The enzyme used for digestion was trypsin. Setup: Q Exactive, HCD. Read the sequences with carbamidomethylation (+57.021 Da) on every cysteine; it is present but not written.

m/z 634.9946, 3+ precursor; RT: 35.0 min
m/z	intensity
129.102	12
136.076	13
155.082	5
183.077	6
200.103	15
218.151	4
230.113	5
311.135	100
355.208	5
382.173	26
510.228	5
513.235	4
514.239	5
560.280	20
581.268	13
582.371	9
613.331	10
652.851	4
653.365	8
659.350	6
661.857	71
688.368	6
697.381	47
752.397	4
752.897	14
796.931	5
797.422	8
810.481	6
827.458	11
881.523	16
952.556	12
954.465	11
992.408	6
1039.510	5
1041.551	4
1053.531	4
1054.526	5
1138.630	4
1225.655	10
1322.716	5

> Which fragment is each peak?
218.151  y2
355.208  y3
582.371  y5
810.481  y7
881.523  y8
952.556  y9
1138.630  y11
1225.655  y12
613.331  y12++
1322.716  y13
661.857  y13++
697.381  y14++
796.931  y16++
183.077  b2
311.135  b3
382.173  b4
510.228  b5
581.268  b6
129.102  y1-H2O
652.851  y13-H2O++
688.368  y14-H2O++
752.397  y15-H2O++
752.897  y15-NH3++
155.082  a2
200.103  internal AQ
513.235  internal PSGEAA

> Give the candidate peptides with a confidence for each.
(-17.03)-QAQAQAPSGEAAIDKVHAK
Estimated probability: 99%

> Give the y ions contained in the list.
y2, y3, y5, y7, y8, y9, y11, y12, y13, y14 and y16.

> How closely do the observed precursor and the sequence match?
Theory gives m/z 634.9938; the error is then +1.3 ppm.

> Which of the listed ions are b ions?
b2, b3, b4, b5 and b6.